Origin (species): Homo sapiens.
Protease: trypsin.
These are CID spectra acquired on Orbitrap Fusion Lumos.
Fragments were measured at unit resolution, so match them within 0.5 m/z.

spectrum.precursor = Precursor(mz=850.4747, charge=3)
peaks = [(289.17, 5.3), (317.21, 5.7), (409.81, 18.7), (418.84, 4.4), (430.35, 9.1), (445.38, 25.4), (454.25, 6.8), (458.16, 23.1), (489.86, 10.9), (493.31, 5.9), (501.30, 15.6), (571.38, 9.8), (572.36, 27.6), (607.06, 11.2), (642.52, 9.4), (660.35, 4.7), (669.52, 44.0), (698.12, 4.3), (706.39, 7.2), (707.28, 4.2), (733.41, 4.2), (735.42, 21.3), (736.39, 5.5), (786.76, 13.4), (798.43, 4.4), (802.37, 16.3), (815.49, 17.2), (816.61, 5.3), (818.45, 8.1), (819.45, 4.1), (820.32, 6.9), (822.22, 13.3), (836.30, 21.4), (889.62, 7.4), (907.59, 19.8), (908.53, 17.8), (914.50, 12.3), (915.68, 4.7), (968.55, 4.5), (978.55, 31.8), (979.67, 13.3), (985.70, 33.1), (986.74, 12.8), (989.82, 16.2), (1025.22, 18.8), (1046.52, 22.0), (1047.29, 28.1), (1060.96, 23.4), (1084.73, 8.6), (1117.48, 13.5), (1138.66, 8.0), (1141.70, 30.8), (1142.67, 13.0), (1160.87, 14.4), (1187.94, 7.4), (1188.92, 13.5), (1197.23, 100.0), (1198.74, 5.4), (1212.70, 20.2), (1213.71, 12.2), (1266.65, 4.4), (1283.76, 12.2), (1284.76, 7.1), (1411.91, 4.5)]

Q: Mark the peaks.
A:
* 669.52 = b11++
* 985.70 = y6+
* 978.55 = b8+
* 1141.70 = y8+
* 572.36 = b4+
* 1060.96 = y18++
* 458.16 = y3+
* 1046.52 = b17++
* 735.42 = b5+
* 1212.70 = y9+
* 907.59 = b7+
* 1025.22 = y17++
* 815.49 = y4+
* 989.82 = y16++
* 501.30 = b3+
* 1117.48 = y19++
* 786.76 = y12++
* 822.22 = y13++
* 979.67 = b8+ isotope
* 1142.67 = y8+ isotope
* 986.74 = y6+ isotope
* 914.50 = y5+
* 1213.71 = y9+ isotope
* 1283.76 = y10+
* 607.06 = y9++
* 489.86 = b8++
* 571.38 = y8++
* 642.52 = y10++
* 430.35 = b2+
* 1084.73 = y7+
* 818.45 = b15++ or b6-H2O+
* 1138.66 = b9+
* 889.62 = b7-H2O+
* 706.39 = y11++
* 1284.76 = y10+ isotope
* 454.25 = b7++
* 493.31 = y6++
* 317.21 = b1+
* 736.39 = b5+ isotope
* 289.17 = a1+
* 816.61 = y4+ isotope
* 915.68 = y5+ isotope
* 1411.91 = y11+
* 968.55 = y6-NH3+
* 1266.65 = b10+
* 798.43 = y4-NH3+
* 733.41 = b13++

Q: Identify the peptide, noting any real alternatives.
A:
#1 (tmt)-SLAAYTAAC(cam)QAAGVAVK(tmt)PWR	99%

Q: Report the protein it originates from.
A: IgGFc-binding protein (FCGBP, Q9Y6R7), residues 5093 to 5112.